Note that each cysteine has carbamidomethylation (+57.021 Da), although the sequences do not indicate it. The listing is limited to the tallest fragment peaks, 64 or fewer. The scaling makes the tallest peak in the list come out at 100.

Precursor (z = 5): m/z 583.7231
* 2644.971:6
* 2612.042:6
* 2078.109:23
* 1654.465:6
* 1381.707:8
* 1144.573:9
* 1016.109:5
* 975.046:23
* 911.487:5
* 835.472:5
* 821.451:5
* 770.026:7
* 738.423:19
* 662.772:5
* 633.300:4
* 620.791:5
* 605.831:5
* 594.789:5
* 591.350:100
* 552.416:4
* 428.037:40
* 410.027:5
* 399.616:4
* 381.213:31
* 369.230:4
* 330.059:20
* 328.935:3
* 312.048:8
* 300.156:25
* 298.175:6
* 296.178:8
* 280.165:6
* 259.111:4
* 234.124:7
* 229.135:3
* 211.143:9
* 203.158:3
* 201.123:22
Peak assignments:
381.213 → y3 +SFK
591.350 → y5 +PI
296.178 → y5^2+
738.423 → y6 +F
300.156 → b3 +IGE
835.472 → b8
975.046 → b18^2+
2078.109 → b19 +E
201.123 → int. IS
211.143 → int. IP
280.165 → int. PIS-H2O
298.175 → int. PIS
Proposed peptides: {"IGELVSVHVIPRPHGDLEEVFPISFK": 0.90}
Chemical formula: C136H212N34O37 | Precursor error: +1.3 ppm | Intensity explained: 60% | Cleavages seen: 7 of 25 | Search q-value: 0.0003 | Neutral mass: 2913.579 Da

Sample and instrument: Phosphopeptide enrichment by HAMMOC; proteomics LC-MS/MS processed with MaxQuant. Digestion enzyme: trypsin.